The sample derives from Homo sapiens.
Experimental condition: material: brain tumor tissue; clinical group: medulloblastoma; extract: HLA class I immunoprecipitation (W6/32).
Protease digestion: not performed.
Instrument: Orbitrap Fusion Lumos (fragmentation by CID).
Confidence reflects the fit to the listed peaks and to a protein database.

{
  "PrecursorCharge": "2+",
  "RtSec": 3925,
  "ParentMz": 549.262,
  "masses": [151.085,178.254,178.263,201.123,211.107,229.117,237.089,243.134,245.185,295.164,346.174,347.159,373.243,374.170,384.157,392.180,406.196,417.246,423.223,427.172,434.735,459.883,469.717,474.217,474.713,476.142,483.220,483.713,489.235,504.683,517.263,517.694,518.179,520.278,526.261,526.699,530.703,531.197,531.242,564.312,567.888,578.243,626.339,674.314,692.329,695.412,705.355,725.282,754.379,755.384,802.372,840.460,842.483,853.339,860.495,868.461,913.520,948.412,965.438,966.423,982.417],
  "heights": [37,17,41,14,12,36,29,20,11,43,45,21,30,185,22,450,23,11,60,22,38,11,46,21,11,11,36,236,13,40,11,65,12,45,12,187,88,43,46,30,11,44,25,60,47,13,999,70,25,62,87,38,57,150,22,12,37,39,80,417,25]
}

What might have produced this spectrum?
- IEYGDM(+15.99)QLI - high

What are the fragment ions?
mz,ion
966.423,b8
853.339,b7
725.282,b6
674.314,y6-H2O
692.329,y6
520.278,y4
578.243,b5
948.412,b8-H2O
373.243,y3
406.196,b3
243.134,b2
245.185,y2
517.263,prec-CH4SO^2

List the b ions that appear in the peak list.
b2, b3, b5, b6, b7 and b8.

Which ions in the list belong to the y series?
y2, y3, y4 and y6.

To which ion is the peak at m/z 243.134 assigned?
m/z 243.134, ion b2, the first 2 residues (IE), charge 1+.